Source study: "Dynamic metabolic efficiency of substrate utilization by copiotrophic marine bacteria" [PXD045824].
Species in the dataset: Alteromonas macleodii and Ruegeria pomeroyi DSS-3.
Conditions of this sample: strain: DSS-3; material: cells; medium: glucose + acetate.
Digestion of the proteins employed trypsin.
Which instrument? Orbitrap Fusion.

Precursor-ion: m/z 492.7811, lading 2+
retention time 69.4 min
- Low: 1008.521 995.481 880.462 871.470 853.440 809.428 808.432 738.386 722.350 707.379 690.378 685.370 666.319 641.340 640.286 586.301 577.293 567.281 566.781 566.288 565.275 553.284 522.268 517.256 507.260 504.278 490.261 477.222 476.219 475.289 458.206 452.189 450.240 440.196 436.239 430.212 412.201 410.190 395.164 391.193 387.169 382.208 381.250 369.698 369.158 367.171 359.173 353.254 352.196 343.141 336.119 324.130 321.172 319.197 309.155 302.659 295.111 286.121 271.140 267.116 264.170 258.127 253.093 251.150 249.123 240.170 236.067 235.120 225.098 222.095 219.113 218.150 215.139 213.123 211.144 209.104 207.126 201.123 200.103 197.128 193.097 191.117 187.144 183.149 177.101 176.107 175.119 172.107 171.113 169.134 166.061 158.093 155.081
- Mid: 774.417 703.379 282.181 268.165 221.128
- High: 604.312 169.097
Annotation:
| m/z | ion |
|---|---|
| 218.150 | y2 |
| 319.197 | y3 |
| 450.240 | y4 |
| 507.260 | y5 |
| 604.312 | y6 |
| 302.659 | y6^2 |
| 703.379 | y7 |
| 352.196 | y7^2 |
| 774.417 | y8 |
| 871.470 | y9 |
| 436.239 | y9^2 |
| 211.144 | b2 |
| 282.181 | b3 |
| 381.250 | b4 |
| 201.123 | y2-17 |
| 586.301 | y6-18 |
| 685.370 | y7-18 |
| 264.170 | b3-18 |
| 183.149 | a2 |
| 353.254 | a4 |
| 268.165 | int. PAV |
| 286.121 | int. PGM |
| 387.169 | int. PGMT |
| 458.206 | int. PGMTA |
Potential peptides: {"LPAVPGMTAK": "99%"}
Modified residues: none
Elemental formula: C44H77N11O12S
Precursor error: +0.3 ppm
Cleavages seen: 8 of 9
From protein: Uncharacterized protein (SPO1364a, V5UYE9)
Location: 76-85
Species: Ruegeria pomeroyi
Precursor neutral mass: 983.548 Da
Residues whose order the peaks leave open: A9-K10